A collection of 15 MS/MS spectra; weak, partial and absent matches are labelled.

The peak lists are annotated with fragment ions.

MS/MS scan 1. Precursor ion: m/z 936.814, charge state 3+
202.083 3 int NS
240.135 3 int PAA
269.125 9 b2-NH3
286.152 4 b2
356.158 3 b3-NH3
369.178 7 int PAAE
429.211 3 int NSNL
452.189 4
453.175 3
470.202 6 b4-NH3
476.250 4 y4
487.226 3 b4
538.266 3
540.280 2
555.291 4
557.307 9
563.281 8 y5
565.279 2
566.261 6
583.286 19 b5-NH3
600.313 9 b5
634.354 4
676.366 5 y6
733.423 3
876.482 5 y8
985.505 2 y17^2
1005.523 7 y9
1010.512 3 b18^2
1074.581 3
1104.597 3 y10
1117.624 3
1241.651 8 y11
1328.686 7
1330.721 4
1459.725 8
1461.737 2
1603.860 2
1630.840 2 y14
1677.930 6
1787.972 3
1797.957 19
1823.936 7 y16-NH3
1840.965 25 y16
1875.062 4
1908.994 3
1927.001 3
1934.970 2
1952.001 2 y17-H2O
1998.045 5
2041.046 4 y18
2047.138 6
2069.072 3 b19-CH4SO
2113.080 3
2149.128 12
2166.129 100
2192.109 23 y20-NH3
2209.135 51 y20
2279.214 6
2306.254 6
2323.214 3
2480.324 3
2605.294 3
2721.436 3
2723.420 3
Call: K[+43.0058]NSNLPAAEPLKM[+15.9949]NHVESLLSSNQK (confidence 0.70) or [+43.0058]-KNSNLPAAEPLKM[+15.9949]NHVESLLSSNQK (confidence 0.15)
Localization is not certain.

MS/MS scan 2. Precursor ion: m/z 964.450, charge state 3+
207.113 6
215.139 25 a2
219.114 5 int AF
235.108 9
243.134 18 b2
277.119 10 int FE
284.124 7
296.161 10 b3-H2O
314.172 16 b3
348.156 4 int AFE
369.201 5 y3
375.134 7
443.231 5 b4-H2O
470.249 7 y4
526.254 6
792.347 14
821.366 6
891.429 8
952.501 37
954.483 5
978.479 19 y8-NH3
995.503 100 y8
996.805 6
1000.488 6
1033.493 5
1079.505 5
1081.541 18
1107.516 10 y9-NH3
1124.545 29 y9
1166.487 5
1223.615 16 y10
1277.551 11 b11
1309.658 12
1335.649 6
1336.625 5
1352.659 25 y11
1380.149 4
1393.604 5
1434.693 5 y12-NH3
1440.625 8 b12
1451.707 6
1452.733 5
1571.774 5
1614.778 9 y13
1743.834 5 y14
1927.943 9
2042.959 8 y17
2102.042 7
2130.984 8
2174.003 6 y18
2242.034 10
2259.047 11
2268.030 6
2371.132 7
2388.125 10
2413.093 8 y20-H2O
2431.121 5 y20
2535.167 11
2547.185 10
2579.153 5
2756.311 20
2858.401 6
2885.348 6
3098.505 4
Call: ELAFEQMNNAEYVEVEPEQK[+43.0058]TGHR (confidence 0.90)
Chemical formula: C123H187N35O44S; Bond coverage: 14 of 23; Source protein: ATP-dependent RNA helicase RhlB (rhlB, A0AB37VP67); Protein's organism: Enterobacter cloacae; Residues whose order the peaks leave open: E1-L2, E5-Q6, N8-A10, P17-K20, G22-R24

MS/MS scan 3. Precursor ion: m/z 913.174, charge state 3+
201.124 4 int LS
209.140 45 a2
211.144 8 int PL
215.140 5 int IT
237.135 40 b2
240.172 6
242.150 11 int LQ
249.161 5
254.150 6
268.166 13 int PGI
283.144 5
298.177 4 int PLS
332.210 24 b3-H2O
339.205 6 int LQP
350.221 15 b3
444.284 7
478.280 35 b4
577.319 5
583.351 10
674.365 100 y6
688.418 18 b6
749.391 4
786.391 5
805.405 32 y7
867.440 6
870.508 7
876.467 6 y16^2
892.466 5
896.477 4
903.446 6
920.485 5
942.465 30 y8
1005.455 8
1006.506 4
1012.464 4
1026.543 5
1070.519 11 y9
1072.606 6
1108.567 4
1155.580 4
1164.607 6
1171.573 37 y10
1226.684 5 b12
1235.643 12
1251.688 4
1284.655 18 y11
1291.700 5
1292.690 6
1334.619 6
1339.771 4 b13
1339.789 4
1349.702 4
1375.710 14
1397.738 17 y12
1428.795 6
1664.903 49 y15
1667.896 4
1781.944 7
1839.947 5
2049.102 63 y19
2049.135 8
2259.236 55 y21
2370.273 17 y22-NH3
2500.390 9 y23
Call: HVLQPLPLSSPGILITQHMPPGFTR as its M+1 isotope (confidence 0.99)
Chemical formula: C126H202N34O32S; Bond coverage: 14 of 24; Residues whose order the peaks leave open: H1-V2, P5-L6, P7-S9, P11-G12, P20-R25

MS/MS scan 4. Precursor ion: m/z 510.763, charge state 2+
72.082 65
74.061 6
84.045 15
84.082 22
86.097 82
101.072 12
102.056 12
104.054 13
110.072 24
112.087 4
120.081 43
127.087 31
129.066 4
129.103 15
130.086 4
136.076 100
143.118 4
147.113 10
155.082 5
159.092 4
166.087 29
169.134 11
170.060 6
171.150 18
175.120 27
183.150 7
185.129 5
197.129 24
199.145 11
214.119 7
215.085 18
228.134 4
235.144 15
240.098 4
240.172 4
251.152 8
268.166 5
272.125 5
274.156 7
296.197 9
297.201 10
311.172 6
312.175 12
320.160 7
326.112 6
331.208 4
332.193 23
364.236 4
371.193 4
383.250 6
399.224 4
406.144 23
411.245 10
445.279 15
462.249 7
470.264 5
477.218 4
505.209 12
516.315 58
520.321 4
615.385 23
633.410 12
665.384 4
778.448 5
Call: unidentified

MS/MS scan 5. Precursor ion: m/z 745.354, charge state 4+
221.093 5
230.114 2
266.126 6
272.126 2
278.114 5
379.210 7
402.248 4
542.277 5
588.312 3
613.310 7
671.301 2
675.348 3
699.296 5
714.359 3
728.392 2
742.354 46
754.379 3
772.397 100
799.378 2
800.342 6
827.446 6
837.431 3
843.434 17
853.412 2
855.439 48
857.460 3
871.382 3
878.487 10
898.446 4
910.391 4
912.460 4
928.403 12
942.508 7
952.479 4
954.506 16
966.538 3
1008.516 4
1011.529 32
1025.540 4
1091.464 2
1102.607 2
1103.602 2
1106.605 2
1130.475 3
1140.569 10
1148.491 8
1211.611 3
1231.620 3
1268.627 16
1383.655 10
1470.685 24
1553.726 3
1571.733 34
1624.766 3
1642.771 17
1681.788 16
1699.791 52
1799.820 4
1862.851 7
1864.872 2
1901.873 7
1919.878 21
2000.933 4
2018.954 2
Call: none found

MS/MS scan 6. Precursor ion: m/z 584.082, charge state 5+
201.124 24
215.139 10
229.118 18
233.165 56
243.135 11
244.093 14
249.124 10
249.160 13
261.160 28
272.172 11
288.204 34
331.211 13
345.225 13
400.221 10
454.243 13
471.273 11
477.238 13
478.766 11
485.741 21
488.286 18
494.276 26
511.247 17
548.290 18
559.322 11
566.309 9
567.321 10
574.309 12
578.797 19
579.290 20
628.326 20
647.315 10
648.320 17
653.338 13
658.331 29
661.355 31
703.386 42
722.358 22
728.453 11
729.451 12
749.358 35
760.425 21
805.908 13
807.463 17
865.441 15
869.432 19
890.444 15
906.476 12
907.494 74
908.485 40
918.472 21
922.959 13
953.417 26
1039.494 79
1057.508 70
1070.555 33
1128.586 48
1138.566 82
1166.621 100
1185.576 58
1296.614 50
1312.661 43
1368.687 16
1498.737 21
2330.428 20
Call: not identified

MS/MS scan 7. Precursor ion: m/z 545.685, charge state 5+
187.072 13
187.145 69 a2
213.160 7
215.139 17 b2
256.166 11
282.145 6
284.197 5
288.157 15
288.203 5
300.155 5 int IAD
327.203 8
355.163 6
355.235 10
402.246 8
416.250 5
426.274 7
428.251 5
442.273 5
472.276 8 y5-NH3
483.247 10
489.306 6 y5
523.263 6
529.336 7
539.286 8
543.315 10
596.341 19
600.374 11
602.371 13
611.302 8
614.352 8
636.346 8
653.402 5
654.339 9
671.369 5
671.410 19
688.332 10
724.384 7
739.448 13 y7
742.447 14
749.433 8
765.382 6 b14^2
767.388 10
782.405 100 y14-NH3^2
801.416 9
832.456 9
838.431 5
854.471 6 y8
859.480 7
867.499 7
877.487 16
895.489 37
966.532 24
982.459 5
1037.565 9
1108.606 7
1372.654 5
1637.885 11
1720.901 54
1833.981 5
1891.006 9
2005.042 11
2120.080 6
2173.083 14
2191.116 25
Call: TLTIADNGIGM[+57.0215]NRDEVIDHLGTIAK (confidence 0.15) or TLTIAD[+57.0215]NGIGMNRDEVIDHLGTIAK (confidence 0.10) or TLTIADNGIGMNRD[+57.0215]EVIDHLGTIAK (confidence 0.05)
Localization is not certain.

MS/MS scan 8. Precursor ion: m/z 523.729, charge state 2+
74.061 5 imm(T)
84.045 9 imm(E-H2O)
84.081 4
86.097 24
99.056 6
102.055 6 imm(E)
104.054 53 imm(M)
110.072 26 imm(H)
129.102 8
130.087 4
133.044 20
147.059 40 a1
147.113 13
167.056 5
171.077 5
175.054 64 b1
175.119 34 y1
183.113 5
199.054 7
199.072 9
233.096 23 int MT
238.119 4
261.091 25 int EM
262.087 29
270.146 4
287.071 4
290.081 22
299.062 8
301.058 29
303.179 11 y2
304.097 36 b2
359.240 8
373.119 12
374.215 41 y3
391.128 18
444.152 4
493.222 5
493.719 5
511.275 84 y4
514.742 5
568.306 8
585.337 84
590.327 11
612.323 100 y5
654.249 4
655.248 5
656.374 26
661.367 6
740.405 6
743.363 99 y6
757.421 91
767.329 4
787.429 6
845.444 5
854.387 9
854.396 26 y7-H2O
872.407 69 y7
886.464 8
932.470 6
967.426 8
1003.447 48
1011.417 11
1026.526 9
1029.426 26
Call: [+43.0058]-MEMTHAQR (confidence 0.90)
Chemical formula: C40H67N15O14S2; Bond coverage: 7 of 7; Residues whose order the peaks leave open: none

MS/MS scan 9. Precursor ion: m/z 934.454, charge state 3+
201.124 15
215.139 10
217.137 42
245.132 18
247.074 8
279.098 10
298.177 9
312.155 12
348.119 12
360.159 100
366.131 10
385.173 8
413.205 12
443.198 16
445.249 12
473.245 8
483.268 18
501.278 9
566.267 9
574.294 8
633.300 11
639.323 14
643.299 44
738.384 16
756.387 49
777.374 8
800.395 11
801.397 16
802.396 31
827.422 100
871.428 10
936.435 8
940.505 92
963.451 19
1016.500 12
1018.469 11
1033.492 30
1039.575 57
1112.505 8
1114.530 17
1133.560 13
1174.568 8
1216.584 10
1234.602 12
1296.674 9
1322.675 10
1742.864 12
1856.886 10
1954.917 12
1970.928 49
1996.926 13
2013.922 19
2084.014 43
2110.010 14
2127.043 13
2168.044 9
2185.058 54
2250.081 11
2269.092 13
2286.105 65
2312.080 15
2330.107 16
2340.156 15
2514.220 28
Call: no peptide assigned

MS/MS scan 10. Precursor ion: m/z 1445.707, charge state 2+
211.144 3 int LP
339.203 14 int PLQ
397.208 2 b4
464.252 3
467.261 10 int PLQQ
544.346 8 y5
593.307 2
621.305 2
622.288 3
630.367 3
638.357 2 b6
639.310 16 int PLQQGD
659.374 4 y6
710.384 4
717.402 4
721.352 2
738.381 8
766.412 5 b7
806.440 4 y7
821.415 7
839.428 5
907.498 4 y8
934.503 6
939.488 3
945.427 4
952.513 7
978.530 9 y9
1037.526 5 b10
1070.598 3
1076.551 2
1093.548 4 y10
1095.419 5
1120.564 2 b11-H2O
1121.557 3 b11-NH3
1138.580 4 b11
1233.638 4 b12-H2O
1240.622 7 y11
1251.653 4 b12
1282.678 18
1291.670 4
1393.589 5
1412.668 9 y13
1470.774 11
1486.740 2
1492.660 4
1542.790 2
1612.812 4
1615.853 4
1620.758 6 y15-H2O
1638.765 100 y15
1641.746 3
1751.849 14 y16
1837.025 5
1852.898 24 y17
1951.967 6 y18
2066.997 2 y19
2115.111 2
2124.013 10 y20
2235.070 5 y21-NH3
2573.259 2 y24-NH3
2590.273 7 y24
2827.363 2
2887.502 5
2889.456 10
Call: DALPLQQGDVTLPEGDFDATFDAQVVK as its M+1 isotope (confidence 0.99)
Chemical formula: C128H197N31O45; Bond coverage: 17 of 26; Source protein: Sulfurtransferase (sseA, A0A7H8UHI2); Protein's organism: Enterobacter cloacae; Residues whose order the peaks leave open: D1-L3, L5-Q6, P13-E14, G15-D16, A23-K27

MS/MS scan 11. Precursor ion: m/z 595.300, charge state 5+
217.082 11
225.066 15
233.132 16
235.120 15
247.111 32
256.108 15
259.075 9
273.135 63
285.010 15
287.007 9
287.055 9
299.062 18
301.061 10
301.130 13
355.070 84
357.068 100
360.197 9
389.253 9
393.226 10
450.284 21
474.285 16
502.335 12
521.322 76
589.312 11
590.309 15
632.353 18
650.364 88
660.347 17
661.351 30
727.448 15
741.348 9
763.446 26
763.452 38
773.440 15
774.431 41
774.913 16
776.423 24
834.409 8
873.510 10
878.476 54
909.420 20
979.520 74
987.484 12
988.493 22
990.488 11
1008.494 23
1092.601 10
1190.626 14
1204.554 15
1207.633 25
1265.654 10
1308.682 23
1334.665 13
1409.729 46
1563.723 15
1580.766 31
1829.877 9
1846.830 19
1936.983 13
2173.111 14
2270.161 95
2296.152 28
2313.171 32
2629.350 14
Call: unknown

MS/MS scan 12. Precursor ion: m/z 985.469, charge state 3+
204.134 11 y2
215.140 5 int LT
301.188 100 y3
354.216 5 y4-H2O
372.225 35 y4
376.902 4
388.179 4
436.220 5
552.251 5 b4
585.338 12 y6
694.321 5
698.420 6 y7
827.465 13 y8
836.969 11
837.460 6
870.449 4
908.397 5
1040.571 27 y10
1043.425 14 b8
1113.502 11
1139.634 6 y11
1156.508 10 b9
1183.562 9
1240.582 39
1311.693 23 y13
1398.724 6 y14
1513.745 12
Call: NHK[+43.0058]EEM[+15.9949]SQLTGQNSGDVNVEINVAPGK (confidence 0.80) or [+43.0058]-NHKEEM[+15.9949]SQLTGQNSGDVNVEINVAPGK (confidence 0.10)
Localization is not certain.
Source protein: Keratin, type I cytoskeletal 9 (KRT9, P35527); Protein's organism: Homo sapiens

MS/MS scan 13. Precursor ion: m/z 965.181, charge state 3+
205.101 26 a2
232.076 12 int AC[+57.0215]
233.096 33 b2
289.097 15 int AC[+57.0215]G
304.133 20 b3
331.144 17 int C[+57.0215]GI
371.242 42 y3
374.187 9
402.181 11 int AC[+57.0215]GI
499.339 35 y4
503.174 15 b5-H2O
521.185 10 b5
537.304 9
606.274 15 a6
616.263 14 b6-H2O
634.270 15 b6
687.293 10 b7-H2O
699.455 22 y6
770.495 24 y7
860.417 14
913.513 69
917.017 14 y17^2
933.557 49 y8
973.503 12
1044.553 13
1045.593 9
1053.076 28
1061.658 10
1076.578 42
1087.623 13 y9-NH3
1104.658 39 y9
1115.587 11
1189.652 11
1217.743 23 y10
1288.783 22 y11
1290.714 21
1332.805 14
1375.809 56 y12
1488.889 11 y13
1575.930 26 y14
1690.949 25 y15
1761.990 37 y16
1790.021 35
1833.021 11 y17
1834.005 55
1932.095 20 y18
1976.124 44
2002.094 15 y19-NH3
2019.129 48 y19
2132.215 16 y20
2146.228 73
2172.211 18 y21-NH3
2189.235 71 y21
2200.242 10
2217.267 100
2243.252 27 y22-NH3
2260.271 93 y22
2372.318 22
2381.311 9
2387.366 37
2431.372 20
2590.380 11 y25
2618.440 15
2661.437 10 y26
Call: TMAC[+57.0215]GIAGLSVAADSLSAIK[+43.0058]YATVKPVR (confidence 0.90)
Chemical formula: C125H213N35O39S2; Bond coverage: 22 of 27; Residues whose order the peaks leave open: T1-M2, C4-G5, T23-V24, P26-R28

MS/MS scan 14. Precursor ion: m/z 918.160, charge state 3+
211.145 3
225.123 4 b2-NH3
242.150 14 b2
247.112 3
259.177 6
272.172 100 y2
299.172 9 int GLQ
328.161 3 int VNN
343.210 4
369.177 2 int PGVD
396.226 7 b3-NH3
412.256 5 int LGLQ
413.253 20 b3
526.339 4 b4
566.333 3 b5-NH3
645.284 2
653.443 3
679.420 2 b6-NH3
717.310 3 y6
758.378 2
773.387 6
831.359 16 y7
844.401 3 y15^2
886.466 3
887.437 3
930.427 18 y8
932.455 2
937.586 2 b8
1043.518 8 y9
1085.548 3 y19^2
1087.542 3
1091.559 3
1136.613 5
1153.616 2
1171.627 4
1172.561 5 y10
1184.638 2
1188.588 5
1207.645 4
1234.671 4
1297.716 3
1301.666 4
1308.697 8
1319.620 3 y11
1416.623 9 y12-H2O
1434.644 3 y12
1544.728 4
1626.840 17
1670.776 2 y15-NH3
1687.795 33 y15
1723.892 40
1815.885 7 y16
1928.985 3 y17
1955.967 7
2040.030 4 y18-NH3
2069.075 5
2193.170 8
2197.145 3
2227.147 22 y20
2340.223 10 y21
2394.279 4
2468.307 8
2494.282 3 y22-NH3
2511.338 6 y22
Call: IQK[+43.0058]LGLQIKPGVDFEIVNNESDPR (confidence 0.90)
Chemical formula: C121H198N34O39; Bond coverage: 15 of 23; Residues whose order the peaks leave open: I1-Q2, L6-Q7, P10-V12, N19-D22, P23-R24

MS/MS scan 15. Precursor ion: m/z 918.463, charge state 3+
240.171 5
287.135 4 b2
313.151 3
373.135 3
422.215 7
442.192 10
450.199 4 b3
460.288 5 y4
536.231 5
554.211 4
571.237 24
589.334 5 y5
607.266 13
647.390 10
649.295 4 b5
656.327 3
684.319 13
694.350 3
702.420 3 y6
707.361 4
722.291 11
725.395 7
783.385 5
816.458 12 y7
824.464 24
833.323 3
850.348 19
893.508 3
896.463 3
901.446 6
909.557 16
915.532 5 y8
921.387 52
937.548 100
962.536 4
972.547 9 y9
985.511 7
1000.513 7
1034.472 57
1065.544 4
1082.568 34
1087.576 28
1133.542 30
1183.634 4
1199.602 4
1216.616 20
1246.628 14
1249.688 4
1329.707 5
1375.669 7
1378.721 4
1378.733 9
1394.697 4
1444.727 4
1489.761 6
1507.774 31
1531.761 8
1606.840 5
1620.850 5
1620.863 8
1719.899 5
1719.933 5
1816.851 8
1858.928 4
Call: DK[+43.0058]YAQFVSLQSDLENGVNLEATIR (confidence 0.30) or [+43.0058]-DKYAQFVSLQSDLENGVNLEATIR (confidence 0.10)
Localization is not certain.

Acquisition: Source species: Enterobacter cloacae. Protease: trypsin. MS used: Q Exactive Plus. Processing: isotope clusters collapsed and converted to charge 1; other peaks left as measured.